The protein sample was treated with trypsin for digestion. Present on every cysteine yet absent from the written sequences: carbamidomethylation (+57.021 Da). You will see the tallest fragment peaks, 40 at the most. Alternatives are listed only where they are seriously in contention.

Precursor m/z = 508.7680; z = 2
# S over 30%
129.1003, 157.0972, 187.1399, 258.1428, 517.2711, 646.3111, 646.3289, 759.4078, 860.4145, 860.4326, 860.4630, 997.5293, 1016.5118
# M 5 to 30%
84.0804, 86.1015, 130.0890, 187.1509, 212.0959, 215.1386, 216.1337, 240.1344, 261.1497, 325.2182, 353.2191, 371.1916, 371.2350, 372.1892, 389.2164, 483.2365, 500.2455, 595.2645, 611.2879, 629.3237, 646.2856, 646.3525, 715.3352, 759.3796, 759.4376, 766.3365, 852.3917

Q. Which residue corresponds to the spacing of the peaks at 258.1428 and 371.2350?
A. The spacing comes out at 113.0922. That corresponds to leucine or isoleucine (L/I), residue mass 113.0841.

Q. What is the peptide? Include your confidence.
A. GVTLEQQNK
Assignment confidence: 99%

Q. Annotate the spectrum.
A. imm K-NH3 = 84.0804, a2 = 129.1003, b2 = 157.0972, b3-H2O = 240.1344, b3 = 258.1428, b4-H2O = 353.2191, y6-H2O^2 = 371.1916, b4 = 371.2350, y3-NH3 = 372.1892, y3 = 389.2164, y4-NH3 = 500.2455, y4 = 517.2711, y5 = 646.3111, y6 = 759.4078, y7 = 860.4326